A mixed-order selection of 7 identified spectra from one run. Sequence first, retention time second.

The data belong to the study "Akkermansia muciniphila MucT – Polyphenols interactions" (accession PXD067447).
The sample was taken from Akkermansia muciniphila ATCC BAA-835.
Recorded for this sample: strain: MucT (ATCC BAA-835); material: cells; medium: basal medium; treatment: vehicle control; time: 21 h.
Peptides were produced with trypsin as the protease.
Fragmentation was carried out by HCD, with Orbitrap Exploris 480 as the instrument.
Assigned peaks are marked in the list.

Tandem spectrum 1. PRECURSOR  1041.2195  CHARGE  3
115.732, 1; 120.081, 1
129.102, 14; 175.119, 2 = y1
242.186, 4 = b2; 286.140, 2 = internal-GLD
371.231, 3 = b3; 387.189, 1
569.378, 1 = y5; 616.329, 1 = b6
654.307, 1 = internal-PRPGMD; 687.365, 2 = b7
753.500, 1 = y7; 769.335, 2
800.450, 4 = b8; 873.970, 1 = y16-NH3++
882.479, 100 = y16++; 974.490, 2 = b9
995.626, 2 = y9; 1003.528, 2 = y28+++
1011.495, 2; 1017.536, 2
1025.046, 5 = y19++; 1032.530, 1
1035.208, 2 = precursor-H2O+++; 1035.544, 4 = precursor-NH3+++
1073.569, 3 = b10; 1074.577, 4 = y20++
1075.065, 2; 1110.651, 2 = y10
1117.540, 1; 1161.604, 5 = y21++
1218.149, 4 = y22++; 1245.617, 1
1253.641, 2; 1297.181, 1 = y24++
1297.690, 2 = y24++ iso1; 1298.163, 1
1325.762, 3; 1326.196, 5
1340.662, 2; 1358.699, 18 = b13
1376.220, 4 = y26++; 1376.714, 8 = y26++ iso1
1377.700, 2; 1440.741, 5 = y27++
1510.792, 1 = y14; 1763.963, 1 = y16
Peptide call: IKETGSALC(pam)VGLDPRPGMDDLEAIPALLR
Confidence: 90%
RT: 42.1 min

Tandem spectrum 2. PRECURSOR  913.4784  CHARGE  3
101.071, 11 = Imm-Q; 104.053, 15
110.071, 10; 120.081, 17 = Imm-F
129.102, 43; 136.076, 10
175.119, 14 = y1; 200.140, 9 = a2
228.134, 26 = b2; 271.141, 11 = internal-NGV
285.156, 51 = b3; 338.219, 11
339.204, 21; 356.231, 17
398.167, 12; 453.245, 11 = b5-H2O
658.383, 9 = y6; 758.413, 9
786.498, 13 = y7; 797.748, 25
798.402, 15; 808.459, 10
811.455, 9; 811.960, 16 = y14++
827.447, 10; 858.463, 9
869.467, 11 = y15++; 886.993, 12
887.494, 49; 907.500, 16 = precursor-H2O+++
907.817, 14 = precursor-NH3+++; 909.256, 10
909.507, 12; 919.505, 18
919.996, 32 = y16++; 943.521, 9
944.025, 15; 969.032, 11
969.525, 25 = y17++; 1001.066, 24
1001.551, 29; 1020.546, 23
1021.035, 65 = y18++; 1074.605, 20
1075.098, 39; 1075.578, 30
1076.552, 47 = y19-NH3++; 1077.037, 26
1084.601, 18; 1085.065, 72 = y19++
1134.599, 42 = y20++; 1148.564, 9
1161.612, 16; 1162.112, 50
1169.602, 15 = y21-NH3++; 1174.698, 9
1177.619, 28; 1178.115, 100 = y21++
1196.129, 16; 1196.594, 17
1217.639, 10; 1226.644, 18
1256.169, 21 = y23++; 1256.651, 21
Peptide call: LNGVSVQCVTDN(deam)AFDFLKKEAALVR
Confidence: 85%
RT: 50.8 min

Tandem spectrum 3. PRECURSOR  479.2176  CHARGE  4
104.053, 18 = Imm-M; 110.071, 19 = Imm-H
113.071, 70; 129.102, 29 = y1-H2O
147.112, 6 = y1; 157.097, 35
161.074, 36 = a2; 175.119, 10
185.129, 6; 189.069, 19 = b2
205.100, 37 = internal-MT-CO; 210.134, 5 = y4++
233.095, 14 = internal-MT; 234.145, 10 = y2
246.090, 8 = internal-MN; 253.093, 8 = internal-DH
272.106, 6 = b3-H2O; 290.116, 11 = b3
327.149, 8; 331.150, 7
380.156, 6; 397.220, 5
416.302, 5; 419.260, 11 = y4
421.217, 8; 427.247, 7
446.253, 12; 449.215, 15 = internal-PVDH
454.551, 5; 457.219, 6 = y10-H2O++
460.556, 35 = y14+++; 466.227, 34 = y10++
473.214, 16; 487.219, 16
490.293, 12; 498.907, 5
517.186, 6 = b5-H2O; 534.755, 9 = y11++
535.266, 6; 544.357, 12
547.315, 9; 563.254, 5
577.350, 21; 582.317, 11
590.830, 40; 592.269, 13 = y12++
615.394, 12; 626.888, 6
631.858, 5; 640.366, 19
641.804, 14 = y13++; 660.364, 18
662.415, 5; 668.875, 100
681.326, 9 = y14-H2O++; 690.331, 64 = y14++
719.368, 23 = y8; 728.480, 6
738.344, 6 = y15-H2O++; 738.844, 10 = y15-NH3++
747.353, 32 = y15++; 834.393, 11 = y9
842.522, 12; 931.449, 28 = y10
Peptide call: GMTMNPVDHPN(deam)GGGEGKSK
Confidence: 98%
RT: 11.9 min

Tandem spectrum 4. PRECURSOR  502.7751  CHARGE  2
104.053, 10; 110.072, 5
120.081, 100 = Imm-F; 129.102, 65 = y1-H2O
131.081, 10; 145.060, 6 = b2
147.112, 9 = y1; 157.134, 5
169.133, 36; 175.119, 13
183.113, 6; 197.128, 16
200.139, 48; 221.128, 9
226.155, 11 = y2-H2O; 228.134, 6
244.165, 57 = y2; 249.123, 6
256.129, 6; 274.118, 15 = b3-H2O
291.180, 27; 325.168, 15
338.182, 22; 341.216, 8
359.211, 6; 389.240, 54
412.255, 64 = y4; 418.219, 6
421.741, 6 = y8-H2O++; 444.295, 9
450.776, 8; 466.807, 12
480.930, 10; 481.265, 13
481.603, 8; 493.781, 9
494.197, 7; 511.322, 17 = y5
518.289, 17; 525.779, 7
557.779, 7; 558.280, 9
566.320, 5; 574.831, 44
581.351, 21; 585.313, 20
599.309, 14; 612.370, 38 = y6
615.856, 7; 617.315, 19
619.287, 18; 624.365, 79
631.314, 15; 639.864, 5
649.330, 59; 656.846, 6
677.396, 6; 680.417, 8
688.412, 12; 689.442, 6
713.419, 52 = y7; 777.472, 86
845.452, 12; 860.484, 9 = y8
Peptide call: GSFTTVPAPK
Confidence: 99%
RT: 17.5 min

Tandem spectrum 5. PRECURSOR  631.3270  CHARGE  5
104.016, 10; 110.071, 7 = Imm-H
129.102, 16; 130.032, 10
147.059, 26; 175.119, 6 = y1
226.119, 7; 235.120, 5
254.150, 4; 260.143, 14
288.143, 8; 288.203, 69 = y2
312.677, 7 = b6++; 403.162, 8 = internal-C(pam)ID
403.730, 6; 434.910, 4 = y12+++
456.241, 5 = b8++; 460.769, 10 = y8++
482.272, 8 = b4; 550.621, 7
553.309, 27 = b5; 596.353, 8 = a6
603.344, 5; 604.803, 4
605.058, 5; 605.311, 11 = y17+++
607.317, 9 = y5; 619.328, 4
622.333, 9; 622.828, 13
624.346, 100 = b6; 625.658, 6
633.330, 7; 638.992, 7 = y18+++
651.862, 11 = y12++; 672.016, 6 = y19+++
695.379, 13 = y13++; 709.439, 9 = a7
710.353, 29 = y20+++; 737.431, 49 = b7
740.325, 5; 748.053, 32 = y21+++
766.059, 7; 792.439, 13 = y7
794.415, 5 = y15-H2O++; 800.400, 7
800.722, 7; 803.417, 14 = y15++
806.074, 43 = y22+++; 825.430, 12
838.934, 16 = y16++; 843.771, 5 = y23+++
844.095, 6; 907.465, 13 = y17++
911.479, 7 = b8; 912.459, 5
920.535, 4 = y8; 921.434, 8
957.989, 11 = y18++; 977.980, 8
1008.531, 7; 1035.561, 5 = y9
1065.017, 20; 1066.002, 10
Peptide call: LRPDAAIC(pam)IDVTHATDSPGLDKGKFGDIR
Confidence: 90%
RT: 28.1 min

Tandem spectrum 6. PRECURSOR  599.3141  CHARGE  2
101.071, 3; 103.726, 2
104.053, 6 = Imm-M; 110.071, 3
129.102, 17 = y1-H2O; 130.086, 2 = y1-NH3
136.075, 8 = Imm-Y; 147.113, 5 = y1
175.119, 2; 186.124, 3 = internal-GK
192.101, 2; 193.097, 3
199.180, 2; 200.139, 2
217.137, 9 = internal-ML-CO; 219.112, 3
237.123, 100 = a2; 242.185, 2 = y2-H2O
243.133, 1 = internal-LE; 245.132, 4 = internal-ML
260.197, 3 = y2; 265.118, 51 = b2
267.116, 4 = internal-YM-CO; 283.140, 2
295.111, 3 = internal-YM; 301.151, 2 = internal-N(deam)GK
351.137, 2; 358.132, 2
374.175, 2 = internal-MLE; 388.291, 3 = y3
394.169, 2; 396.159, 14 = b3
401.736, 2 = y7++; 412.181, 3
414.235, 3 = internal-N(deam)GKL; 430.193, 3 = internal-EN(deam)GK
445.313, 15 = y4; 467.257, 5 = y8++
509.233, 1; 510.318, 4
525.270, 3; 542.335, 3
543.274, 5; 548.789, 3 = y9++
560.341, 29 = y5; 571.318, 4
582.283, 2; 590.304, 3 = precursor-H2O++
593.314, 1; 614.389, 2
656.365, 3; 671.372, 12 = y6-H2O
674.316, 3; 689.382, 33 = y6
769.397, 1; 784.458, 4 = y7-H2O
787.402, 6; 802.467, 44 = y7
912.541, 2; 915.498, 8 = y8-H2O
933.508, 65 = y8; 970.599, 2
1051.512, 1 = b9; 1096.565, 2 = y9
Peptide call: TYMLEN(deam)GKLK
Confidence: 99%
RT: 19.5 min

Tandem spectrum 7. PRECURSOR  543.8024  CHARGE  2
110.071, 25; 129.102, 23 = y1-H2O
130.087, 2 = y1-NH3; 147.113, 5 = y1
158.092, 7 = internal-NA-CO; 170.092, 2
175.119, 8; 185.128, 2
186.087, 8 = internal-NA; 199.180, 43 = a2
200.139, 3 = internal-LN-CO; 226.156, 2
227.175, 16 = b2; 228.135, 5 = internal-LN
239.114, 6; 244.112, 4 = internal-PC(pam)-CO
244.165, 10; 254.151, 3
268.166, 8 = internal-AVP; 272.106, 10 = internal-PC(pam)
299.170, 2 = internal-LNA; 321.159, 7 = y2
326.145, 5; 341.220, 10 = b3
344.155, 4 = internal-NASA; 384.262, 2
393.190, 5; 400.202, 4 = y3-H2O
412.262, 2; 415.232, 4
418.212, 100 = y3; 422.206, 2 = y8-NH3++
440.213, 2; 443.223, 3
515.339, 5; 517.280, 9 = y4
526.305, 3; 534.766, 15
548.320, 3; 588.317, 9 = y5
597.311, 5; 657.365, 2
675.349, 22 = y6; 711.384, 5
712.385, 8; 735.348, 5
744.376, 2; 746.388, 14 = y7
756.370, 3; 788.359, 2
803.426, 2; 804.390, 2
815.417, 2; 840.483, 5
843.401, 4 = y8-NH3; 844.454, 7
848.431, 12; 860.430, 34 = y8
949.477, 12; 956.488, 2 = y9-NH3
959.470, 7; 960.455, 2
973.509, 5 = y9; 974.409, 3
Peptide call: LLNASAVPC(pam)K
Confidence: 90%
RT: 17.6 min